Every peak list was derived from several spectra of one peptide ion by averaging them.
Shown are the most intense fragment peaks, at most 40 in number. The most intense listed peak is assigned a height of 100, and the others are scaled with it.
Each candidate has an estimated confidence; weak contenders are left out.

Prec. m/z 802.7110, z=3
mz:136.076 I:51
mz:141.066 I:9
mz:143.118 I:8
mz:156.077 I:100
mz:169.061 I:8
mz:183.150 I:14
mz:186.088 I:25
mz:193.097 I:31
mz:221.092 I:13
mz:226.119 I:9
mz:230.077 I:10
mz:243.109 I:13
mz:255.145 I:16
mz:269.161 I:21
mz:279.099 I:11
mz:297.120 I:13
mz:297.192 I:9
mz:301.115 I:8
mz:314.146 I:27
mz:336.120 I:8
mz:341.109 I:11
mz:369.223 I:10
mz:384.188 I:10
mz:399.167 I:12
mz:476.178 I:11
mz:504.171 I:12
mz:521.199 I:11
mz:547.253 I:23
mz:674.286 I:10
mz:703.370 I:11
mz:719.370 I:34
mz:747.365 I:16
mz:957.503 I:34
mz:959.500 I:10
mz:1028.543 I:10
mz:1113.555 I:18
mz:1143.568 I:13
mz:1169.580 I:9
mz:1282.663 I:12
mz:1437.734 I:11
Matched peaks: imm Y 136.076 | y1 156.077 | internal NA 186.088 | a2 193.097 | b2 221.092 | internal PAG 226.119 | internal DN 230.077 | internal NAG 243.109 | y2 269.161 | internal YD 279.099 | internal DNA 301.115 | b3 336.120 | b5-NH3 504.171 | b5 521.199 | b7-NH3 674.286 | y14^2 719.370 | y10 1113.555 | y14 1437.734
Candidates, best first: {"GYDNAGLYDPAGVGGTHVMYVLH": "90%"}
PTMs: none
Calculated monoisotopic mass: 2405.1110 Da
Explained intensity: 57%
Species: Escherichia coli
Residues the ladder does not order: G1-Y2, N4-A5, G6-D9, P10-V13, G14-V21

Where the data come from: Species of origin: Escherichia coli. MS/MS fragmentation: HCD.